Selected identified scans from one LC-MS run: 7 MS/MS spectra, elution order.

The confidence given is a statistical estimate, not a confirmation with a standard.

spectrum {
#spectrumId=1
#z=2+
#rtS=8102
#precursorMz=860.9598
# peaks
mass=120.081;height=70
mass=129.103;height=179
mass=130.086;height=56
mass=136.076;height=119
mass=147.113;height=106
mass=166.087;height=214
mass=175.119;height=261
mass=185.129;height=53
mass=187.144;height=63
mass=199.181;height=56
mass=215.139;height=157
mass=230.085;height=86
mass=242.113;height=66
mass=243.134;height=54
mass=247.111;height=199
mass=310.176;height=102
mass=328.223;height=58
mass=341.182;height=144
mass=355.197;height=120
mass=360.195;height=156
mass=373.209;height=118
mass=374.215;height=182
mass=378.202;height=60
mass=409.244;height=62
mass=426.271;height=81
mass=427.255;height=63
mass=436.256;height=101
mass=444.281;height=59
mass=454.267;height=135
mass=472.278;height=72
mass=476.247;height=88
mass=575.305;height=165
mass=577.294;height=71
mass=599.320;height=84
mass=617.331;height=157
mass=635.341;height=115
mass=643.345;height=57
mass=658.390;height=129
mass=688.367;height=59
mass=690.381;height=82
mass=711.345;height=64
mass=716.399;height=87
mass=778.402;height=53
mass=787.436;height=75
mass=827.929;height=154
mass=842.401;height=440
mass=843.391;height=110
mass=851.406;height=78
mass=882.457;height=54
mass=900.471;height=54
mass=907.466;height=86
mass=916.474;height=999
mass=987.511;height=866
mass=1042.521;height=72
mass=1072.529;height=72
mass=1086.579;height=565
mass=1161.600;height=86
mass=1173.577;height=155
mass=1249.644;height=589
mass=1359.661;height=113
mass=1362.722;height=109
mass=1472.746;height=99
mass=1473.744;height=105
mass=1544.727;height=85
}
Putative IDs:
1. VGTTLYVAPELTGNASK, probability 99%
Bond coverage: 9 of 16
Observed mass: 1719.905 Da
Matched peaks:
a2+	129.103
y1-NH3+	130.086
imm. Y	136.076
y1+	147.113
internal TL-CO	187.144
internal TL	215.139
internal EL	243.134
b4-H2O+	341.182
internal GTTL	373.209
internal TLY	378.202
a5+	444.281
b5-H2O+	454.267
b5+	472.278
y5+	476.247
y6+	577.294
b6-H2O+	617.331
b6+	635.341
y7+	690.381
b7-H2O+	716.399
b8-H2O+	787.436
y9+	916.474
y10+	987.511
y11+	1086.579
y12+	1249.644
y13+	1362.722
Likely interfering peptide: VM(+15.99)LWTDEGKGYLYK/2 at m/z 859.93, with b2+ 247.111, y2+ 310.176, b3+ 360.195, y5+ 643.345, y9+ 1072.529, y10+ 1173.577, y11+ 1359.661, y12+ 1472.746

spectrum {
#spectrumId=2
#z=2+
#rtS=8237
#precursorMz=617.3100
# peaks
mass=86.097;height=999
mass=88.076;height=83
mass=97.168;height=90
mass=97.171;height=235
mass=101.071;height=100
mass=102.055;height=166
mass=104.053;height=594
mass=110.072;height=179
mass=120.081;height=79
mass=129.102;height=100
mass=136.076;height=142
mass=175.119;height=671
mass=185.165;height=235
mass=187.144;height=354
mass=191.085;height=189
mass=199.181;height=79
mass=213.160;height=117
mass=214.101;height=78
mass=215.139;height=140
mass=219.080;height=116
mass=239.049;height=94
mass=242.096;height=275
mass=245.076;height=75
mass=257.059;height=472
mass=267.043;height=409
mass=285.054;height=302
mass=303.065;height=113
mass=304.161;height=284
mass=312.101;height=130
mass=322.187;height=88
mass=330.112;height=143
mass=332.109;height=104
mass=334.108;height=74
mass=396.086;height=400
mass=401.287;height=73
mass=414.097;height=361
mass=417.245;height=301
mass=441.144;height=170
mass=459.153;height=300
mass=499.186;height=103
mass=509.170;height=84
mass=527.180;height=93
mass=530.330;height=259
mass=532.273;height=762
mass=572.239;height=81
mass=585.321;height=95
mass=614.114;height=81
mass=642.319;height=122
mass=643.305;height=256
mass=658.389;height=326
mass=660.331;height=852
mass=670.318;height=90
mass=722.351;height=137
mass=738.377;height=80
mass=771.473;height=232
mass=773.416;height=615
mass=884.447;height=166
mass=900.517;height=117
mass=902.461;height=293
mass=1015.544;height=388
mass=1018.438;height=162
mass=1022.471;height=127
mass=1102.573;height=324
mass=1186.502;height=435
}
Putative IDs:
1. MSDELQEIIR, probability 99%
Bond coverage: 8 of 9
Observed mass: 1232.605 Da
Matched peaks:
imm. L/I	86.097
imm. Q	101.071
imm. E	102.055
imm. M	104.053
y1+	175.119
a2+	191.085
b2+	219.080
internal SDE	332.109
b3+	334.108
y3+	401.287
y4+	530.330
y5+	658.389
y6+	771.473
y7+	900.517
y8+	1015.544
y9+	1102.573
Likely interfering peptide: C(+125.05)TELQDIER/2 at m/z 616.28, with y2+ 304.161, b2+ 330.112, y3+ 417.245, b3+ 459.153, y4+ 532.273, b4+ 572.239, y5+ 660.331, y6+ 773.416, y7+ 902.461

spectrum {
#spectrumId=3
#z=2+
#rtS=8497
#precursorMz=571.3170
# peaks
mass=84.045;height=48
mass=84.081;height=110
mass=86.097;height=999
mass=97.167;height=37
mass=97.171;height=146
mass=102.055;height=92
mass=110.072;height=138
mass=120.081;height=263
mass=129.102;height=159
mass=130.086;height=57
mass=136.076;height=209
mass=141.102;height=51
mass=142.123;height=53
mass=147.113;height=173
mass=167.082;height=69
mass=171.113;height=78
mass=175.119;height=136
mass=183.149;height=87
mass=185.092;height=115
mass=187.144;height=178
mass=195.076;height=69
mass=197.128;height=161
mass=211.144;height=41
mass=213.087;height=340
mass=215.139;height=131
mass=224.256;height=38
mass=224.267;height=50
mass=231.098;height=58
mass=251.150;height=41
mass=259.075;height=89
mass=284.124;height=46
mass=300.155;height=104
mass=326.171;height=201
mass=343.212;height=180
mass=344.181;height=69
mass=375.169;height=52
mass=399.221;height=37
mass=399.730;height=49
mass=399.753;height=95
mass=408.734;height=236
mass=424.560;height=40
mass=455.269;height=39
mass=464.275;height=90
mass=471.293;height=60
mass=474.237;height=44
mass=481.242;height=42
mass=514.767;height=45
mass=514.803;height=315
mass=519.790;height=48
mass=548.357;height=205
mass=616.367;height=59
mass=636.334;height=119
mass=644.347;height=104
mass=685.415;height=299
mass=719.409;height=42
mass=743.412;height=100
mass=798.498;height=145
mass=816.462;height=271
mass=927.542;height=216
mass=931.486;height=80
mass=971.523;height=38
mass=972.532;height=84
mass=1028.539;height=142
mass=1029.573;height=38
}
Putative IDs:
1. IGEVVGIVC(+125.05)K, probability 99%
Bond coverage: 8 of 9
Observed mass: 1140.619 Da
Matched peaks:
imm. E-H2O	84.045
imm. K-NH3	84.081
imm. L/I	86.097
imm. E	102.055
y1-H2O+	129.102
y1-NH3+	130.086
y1+	147.113
b2+	171.113
b3+	300.155
y2+	375.169
b4+	399.221
y3+	474.237
y5+	644.347
y6+	743.412
y8+	971.523
y9+	1028.539
Likely interfering peptide: ITELHFLLR/2 at m/z 571.34, with y1+ 175.119, b2+ 215.139, b3+ 344.181, y4+ 548.357, y5+ 685.415, y6+ 798.498, y7+ 927.542

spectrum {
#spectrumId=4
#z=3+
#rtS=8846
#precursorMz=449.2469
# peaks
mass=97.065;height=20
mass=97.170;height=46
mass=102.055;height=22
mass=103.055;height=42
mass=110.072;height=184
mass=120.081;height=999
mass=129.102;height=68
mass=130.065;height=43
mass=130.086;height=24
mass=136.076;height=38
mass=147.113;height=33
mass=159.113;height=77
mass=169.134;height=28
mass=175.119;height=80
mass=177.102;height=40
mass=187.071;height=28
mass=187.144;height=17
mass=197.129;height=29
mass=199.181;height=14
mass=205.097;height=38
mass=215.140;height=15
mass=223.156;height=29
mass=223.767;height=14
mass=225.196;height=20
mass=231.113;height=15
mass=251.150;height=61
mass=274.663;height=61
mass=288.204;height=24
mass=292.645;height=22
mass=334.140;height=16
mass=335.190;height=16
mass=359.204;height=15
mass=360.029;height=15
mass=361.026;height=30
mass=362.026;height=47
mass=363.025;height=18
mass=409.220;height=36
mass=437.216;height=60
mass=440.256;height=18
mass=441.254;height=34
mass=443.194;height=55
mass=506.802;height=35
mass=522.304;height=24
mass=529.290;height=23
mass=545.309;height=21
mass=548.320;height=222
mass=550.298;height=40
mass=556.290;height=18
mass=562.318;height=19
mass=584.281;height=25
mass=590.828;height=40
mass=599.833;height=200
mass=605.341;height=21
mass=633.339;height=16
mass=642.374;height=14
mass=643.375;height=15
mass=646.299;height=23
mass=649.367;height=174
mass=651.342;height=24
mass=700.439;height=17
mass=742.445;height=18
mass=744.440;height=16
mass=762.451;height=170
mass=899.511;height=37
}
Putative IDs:
1. FGELHLTPYLR, probability 99%
Bond coverage: 9 of 10
Observed mass: 1344.719 Da
Matched peaks:
imm. E	102.055
imm. H	110.072
imm. F	120.081
imm. Y	136.076
y1+	175.119
a2+	177.102
internal GE	187.071
internal LT-CO	187.144
internal LT-H2O	197.129
b2+	205.097
internal LT	215.140
internal LH-CO	223.156
internal LH	251.150
y4++	274.663
y2+	288.204
b5++	292.645
b3+	334.140
internal GELH	437.216
y7-H2O++	441.254
y8++	506.802
y4+	548.320
a5+	556.290
y9-H2O++	562.318
b5+	584.281
y10-H2O++	590.828
y10++	599.833
y5+	649.367
y6-H2O+	744.440
y6+	762.451
y7+	899.511

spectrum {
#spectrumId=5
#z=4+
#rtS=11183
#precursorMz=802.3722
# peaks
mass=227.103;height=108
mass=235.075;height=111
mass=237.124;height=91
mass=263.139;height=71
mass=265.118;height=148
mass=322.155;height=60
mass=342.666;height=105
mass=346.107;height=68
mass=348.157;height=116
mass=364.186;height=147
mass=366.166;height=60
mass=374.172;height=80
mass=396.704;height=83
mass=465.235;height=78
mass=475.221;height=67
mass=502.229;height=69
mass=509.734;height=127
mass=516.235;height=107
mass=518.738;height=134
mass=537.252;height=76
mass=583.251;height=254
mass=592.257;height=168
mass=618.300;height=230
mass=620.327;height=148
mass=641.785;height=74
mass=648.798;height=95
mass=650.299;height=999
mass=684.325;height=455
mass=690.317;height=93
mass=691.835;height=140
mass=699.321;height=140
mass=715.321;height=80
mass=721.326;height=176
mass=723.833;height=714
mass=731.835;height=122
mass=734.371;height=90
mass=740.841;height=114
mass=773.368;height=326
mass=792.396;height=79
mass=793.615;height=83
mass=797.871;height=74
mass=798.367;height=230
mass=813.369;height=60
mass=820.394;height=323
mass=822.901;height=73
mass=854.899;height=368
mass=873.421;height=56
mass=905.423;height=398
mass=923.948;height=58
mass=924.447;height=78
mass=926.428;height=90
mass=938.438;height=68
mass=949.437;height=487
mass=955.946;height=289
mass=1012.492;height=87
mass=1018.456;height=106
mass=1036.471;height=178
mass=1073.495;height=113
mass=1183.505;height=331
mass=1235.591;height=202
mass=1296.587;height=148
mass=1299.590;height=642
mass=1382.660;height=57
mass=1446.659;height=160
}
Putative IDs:
1. ASYRDQVESM(+15.99)LTTYVFPEFQNPAGHM(+15.99)R, probability 99%
Bond coverage: 17 of 26
Observed mass: 3205.460 Da
Matched peaks:
internal PE	227.103
internal SM(+15.99)	235.075
internal TY-CO	237.124
internal YV	263.139
internal TY	265.118
y2+	322.155
y6++	342.666
internal SM(+15.99)L	348.157
internal TYV	364.186
internal TTY	366.166
internal FPE	374.172
internal TTYV	465.235
b8++	475.221
internal PEFQ	502.229
b9-H2O++	509.734
y4+	516.235
b9++	518.738
y9++	537.252
b10-H2O++	583.251
b10++	592.257
y11-CH4SO++	618.300
y6-CH4SO+	620.327
y11-NH3++	641.785
b11++	648.798
y11++	650.299
y6+	684.325
b12-H2O++	690.317
y12-CH4SO++	691.835
b12++	699.321
y12-NH3++	715.321
b6+	721.326
y12++	723.833
y7-CH4SO+	734.371
b13-H2O++	740.841
y13++	773.368
a7+	792.396
precursor-H2O++++	797.871
y7+	798.367
b7+	820.394
y14-CH4SO++	822.901
y14++	854.899
y15-CH4SO++	873.421
y15++	905.423
y16-CH4SO++	923.948
y16-CH4SO++ isotope	924.447
y8+	926.428
b8+	949.437
y16++	955.946
y17++	1012.492
b9-H2O+	1018.456
b9+	1036.471
y9+	1073.495
b10+	1183.505
y11-CH4SO+	1235.591
b11+	1296.587
y11+	1299.590
y12-CH4SO+	1382.660
y12+	1446.659

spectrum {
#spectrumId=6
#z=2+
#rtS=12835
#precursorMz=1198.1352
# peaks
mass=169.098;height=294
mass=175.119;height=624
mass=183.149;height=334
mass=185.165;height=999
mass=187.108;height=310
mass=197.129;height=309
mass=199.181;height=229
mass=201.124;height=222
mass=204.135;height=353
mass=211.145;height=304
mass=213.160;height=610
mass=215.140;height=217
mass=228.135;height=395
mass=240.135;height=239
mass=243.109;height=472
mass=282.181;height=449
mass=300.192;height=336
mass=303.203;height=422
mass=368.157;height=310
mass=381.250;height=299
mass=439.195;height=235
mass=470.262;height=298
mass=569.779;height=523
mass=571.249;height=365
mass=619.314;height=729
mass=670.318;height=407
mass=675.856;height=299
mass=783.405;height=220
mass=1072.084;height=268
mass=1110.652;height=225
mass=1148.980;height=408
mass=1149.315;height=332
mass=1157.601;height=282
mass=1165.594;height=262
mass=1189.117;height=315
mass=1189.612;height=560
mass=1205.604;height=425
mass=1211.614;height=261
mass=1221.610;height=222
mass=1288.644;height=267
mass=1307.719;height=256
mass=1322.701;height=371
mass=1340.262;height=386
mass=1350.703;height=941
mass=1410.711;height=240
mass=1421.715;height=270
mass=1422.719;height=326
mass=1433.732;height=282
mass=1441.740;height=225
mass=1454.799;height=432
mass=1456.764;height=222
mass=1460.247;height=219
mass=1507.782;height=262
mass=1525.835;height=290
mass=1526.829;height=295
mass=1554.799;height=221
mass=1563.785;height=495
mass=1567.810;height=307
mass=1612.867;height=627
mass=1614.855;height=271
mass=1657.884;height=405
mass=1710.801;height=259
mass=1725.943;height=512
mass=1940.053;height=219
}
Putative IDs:
1. NGAAAADVLSAFAEATKLEYVVGK, probability 90%
Bond coverage: 10 of 23
Observed mass: 2394.256 Da
Matched peaks:
y2-NH3+	187.108
y2+	204.135
b3+	243.109
internal VLS-H2O	282.181
internal VLS	300.192
y3+	303.203
b5-NH3+	368.157
b6-NH3+	439.195
b7+	571.249
b8+	670.318
b9+	783.405
precursor-H2O++	1189.117
precursor-NH3++	1189.612
y12+	1307.719
y13+	1454.799
y14+	1525.835
y14+ isotope	1526.829
y15+	1612.867
y16+	1725.943
y18+	1940.053

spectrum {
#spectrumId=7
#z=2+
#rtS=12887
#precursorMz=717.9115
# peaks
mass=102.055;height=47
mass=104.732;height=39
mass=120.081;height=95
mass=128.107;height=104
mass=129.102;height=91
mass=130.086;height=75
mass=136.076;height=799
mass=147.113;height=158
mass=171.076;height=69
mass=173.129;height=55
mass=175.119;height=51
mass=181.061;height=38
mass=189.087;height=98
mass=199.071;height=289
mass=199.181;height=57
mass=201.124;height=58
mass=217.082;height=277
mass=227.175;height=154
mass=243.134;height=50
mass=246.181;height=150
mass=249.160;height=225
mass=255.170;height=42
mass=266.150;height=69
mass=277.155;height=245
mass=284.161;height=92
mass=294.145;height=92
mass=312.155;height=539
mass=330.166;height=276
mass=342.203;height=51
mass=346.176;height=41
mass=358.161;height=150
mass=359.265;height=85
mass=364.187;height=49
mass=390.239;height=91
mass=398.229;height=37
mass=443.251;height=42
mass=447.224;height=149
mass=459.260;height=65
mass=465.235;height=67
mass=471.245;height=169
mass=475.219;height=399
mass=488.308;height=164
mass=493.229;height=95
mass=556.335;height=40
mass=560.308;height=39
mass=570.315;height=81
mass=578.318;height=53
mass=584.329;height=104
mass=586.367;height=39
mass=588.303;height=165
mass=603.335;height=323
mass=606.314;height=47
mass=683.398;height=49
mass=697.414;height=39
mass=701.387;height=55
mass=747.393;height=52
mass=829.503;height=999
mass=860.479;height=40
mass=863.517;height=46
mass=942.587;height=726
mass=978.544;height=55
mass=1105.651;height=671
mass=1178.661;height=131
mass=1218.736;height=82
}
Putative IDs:
1. ESIYLLLDEIVK, probability 99%
Bond coverage: 9 of 11
Observed mass: 1433.808 Da
Matched peaks:
a1+	102.055
y1-H2O+	129.102
y1-NH3+	130.086
imm. Y	136.076
y1+	147.113
internal SI-CO	173.129
a2+	189.087
b2-H2O+	199.071
internal LL-CO	199.181
internal SI	201.124
b2+	217.082
internal LL	227.175
internal EI	243.134
y2+	246.181
internal IY-CO	249.160
internal IY	277.155
b3-H2O+	312.155
b3+	330.166
internal LLD	342.203
internal SIY-H2O	346.176
internal LDE	358.161
y3+	359.265
internal SIY	364.187
internal IYL	390.239
a4+	465.235
internal LLDE	471.245
b4-H2O+	475.219
y4+	488.308
b4+	493.229
a5+	578.318
b5-H2O+	588.303
y5+	603.335
b5+	606.314
b6-H2O+	701.387
y7+	829.503
y8+	942.587
y9+	1105.651
y10+	1218.736

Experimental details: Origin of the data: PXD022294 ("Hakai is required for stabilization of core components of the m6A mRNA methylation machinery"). Species: Drosophila melanogaster. The study asks how the E3 ubiquitin ligase Hakai contributes to the m6A mRNA methyltransferase complex in Drosophila S2R+ cells. Proteome analyses compared Hakai-depleted cells with lacZ dsRNA control cells using SILAC forward and reverse label swaps, and label-free proteomes were acquired for control knockdowns. Recorded for this sample: strain: S2R+; material: cells; genotype: control knockdown (lacZ dsRNA). Protease: trypsin. MS2 spectra: HCD, acquired on Q Exactive Plus.